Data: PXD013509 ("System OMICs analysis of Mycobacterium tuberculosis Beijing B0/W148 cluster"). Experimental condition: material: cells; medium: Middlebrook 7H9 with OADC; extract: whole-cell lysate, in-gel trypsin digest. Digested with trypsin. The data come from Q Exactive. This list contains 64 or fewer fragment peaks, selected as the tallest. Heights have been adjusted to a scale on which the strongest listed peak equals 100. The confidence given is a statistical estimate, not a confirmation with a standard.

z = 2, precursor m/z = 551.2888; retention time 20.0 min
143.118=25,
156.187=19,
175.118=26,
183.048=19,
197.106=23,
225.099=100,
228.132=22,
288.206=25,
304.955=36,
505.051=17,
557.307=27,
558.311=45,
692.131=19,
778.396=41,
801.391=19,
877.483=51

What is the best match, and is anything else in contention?
#1 SHVTPYELR, 98%

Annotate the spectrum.
175.118 -> y1; 197.106 -> a2; 225.099 -> b2; 288.206 -> y2; 778.396 -> y6; 877.483 -> y7

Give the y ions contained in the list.
y1, y2, y6 and y7.

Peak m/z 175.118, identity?
m/z 175.118 is assigned as y1, that is, the last residue (R), charge 1+.

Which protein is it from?
Glutamine synthetase (glnA2, P9WN37), residues 433 to 441.